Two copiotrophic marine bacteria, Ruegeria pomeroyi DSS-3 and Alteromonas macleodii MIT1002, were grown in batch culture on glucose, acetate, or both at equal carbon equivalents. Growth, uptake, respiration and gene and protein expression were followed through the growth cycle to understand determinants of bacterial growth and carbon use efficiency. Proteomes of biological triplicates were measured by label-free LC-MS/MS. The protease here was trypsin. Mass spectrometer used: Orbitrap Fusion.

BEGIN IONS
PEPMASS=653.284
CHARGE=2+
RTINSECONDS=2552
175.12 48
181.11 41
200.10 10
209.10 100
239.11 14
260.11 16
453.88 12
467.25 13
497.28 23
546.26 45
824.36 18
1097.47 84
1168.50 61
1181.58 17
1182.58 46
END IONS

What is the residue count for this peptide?
Number of residues: 11.

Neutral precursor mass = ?
1304.553 Da, obtained as 2 × (m/z − 1.00728).

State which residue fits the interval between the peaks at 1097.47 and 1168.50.
Difference 71.03, in line with alanine (A) (residue mass 71.04).

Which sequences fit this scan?
HAC(cam)IYDNAADR [very strong]

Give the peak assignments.
175.12 = y1, 546.26 = y5, 824.36 = y7, 1097.47 = y9, 1168.50 = y10, 209.10 = b2, 181.11 = a2

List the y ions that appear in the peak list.
y1, y5, y7, y9 and y10.

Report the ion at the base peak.
m/z 209.10 represents b2, namely the first 2 residues (HA), charge 1+.

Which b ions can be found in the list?
b2.